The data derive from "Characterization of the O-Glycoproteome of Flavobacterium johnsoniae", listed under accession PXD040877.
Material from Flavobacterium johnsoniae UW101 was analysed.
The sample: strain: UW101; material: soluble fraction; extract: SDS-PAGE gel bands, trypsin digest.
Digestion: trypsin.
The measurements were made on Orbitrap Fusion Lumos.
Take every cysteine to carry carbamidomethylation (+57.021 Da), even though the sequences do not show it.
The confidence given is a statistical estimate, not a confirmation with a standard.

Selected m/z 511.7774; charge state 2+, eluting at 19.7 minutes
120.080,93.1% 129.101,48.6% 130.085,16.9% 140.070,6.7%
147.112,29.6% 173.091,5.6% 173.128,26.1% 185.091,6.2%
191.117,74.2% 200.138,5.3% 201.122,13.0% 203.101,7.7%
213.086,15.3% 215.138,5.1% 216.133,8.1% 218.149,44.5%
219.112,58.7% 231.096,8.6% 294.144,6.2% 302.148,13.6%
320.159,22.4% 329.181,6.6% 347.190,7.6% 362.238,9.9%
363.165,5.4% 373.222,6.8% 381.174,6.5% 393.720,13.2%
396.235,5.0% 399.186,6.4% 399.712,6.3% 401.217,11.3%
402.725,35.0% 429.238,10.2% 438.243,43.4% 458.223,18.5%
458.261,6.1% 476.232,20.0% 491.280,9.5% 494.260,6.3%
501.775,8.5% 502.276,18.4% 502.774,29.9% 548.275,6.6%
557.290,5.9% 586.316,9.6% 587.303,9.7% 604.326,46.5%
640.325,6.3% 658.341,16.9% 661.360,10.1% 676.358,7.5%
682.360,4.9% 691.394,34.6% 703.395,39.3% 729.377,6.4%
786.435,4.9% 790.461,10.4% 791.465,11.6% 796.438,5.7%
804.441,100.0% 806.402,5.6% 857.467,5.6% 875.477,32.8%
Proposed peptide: FATVKEEAK (prob. 0.99)
Chemical formula: C46H75N11O15
Theoretical neutral mass: 1021.5444 Da
Precursor error: -4.1 ppm
Cleavages seen: 8 of 8
Source protein: Polyribonucleotide nucleotidyltransferase (pnp, A5FJZ1)
Protein positions: 274-282
Measured neutral mass: 1021.540 Da
Order not fixed by the main ion series: none
Peak labels: 804.441 is y7, 120.080 is immonium F, 191.117 is a2, 219.112 is b2, 129.101 is y1-18, 604.326 is y5, 218.149 is y2, 438.243 is y8^2, 703.395 is y6, 402.725 is y7^2, 875.477 is y8, 502.774 is parent-18^2, 147.112 is y1, 320.159 is b3, 476.232 is y4, 458.223 is y4-18, 130.085 is y1-17, 302.148 is b3-18, 393.720 is y7-18^2, 201.122 is y2-17, 401.217 is b4-18, 429.238 is y8-18^2, 587.303 is y5-17, 586.316 is y5-18, 347.190 is y3, 676.358 is b6, 329.181 is y3-18, 458.261 is internal TVKE, 857.467 is y8-18, 173.091 is internal AT, 200.138 is y2-18, 786.435 is y7-18
Another precursor seems to contribute: ETVSLESKK, charge 2, m/z 510.78; its peaks: 231.096 is b2, 362.238 is y3, 491.280 is y4, 691.394 is y6, 790.461 is y7